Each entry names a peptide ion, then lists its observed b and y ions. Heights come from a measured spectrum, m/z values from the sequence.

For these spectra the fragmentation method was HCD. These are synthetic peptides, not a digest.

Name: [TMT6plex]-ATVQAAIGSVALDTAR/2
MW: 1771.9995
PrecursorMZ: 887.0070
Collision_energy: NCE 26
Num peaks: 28
175.119 28 y1
301.207 42 b1
347.204 100 y3
402.255 34 b2
462.231 14 y4
501.323 58 b3
575.315 6 y5
629.382 45 b4
646.352 19 y6
700.419 40 b5
745.420 8 y7
771.456 52 b6
832.452 11 y8
884.540 61 b7
889.474 56 y9
941.562 15 b8
1002.558 36 y10
1028.594 7 b9
1073.595 40 y11
1127.662 13 b10
1144.632 39 y12
1198.699 14 b11
1272.691 49 y13
1311.783 9 b12
1371.759 19 y14
1426.810 50 b13
1472.807 35 y15
1598.895 11 b15

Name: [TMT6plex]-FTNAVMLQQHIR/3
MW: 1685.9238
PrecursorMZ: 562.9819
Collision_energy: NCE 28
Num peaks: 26
175.119 14 y1
213.135 3 y3++
277.164 1 y4++
288.203 12 y2
341.193 4 y5++
377.239 2 b1
397.735 17 y6++
425.262 17 y3
463.255 22 y7++
478.286 3 b2
512.790 5 y8++
548.308 2 y9++
553.320 37 y4
592.329 33 b3
663.366 100 b4
681.379 57 y5
700.371 10 b10++
756.913 5 b11++
762.435 69 b5
794.463 48 y6
893.475 37 b6
925.504 57 y7
1006.559 7 b7
1024.572 4 y8
1134.618 2 b8
1262.677 3 b9

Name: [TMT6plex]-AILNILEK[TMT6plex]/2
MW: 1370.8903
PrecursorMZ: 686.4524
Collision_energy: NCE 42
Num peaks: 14
301.207 100 b1
376.276 39 y1
414.291 54 b2
505.318 19 y2
527.375 22 b3
618.402 18 y3
641.418 35 b4
731.486 7 y4
754.502 13 b5
845.529 8 y5
867.586 6 b6
958.613 7 y6
996.629 4 b7
1071.698 3 y7

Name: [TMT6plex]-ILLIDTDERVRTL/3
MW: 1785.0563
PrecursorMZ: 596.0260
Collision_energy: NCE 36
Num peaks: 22
132.102 3 y1
233.150 3 y2
322.714 12 y5++
343.254 16 b1
387.235 100 y6++
389.251 3 y3
444.749 1 y7++
456.338 23 b2
488.319 6 y4
495.272 54 y8++
552.786 1 y9++
569.422 35 b3
609.328 2 y10++
649.880 2 b9++
665.870 4 y11++
682.506 9 b4
699.414 2 b10++
722.412 8 y12++
773.463 2 y6
797.533 27 b5
898.581 1 b6
1013.608 16 b7

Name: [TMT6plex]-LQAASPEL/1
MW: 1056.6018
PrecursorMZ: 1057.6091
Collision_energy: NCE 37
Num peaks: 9
261.145 1 y2
343.254 63 b1
358.197 11 y3
445.229 3 y4
471.313 100 b2
542.350 82 b3
613.387 71 b4
700.419 33 b5
926.514 4 b7